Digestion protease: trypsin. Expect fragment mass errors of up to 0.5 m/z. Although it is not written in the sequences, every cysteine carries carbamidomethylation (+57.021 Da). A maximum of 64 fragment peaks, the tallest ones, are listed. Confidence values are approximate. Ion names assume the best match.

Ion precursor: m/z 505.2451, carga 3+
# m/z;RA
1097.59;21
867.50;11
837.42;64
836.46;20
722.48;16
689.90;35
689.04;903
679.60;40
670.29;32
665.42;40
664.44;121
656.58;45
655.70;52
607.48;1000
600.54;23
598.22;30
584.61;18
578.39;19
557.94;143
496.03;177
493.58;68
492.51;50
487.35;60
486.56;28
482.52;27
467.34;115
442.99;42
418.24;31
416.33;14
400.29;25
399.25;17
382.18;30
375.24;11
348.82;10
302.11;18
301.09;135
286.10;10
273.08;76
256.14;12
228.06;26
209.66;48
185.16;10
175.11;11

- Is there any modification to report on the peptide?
  The answer is no.

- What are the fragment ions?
  418.24 is y3, 209.66 is y3^2, 442.99 is y7^2, 492.51 is y8^2, 557.94 is y9^2, 607.48 is y10^2, 689.04 is y11^2, 301.09 is b2, 670.29 is b11^2, 1097.59 is y9-NH3, 382.18 is b3-H2O, 273.08 is a2

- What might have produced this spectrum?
  HYVMVSTYDSRR, 99%

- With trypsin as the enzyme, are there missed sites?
  1, after R11.